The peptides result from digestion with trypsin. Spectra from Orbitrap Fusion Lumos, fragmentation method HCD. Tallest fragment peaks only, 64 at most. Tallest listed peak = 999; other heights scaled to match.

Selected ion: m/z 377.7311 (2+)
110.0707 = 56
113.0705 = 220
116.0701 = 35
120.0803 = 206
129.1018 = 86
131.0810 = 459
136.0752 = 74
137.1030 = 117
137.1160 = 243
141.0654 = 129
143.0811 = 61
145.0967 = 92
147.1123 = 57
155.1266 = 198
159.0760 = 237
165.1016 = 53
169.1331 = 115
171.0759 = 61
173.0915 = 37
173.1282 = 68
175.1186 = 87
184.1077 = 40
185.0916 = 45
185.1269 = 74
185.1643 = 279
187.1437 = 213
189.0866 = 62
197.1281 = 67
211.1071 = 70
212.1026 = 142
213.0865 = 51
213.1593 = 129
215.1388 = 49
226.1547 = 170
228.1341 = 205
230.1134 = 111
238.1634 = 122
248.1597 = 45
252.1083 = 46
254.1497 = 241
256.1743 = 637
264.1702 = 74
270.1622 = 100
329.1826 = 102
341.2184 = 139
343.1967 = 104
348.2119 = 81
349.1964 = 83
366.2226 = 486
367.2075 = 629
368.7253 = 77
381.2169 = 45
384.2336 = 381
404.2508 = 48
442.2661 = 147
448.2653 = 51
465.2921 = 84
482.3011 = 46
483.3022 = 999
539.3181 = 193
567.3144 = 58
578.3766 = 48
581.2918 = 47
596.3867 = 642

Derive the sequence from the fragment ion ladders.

The precursor has m/z 377.7311 and charge 2+, which gives a neutral mass of 753.448 Da.

With water plus a proton (19.018) as the starting point, the y ladder from the C-terminus reads:
y1 155.1266: +136.1088 = K(+8.01)
y2 256.1743: +101.0477 = T
y3 384.2336: +128.0593 = Q
y4 483.3022: +99.0686 = V
y5 596.3867: +113.0845 = L/I
Gap between the last y ion and the whole peptide (MH+): 158.07 = perhaps A + S, or G + T (order unknown)

These steps get as far as {158.07}LVQTK[+8.0142], leaving the gaps open. Each L may be isoleucine.

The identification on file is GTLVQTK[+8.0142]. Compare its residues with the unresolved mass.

GT accounts for the 158.07 gap (calc. 158.069).
Calculated mass 753.448 Da; observed 753.448 Da.

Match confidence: 0.99
Peak labels: y4 483.3022, y5 596.3867, y2 256.1743, y3-NH3 367.2075, y3-H2O 366.2226, a2 131.0810, y3 384.2336, int LV-CO 185.1643, y1-H2O 137.1160, b3-H2O 254.1497, b2 159.0760, int TL-CO 187.1437, int VQ 228.1341, y1 155.1266, int TLVQ 442.2661, int QT-H2O 212.1026, int LVQ 341.2184, b2-H2O 141.0654, int LV 213.1593, y2-H2O 238.1634, int QT 230.1134, int VQT 329.1826, y4-H2O 465.2921, parent-H2O(2+) 368.7253, int TL-H2O 197.1281, int TL 215.1388, y5-H2O 578.3766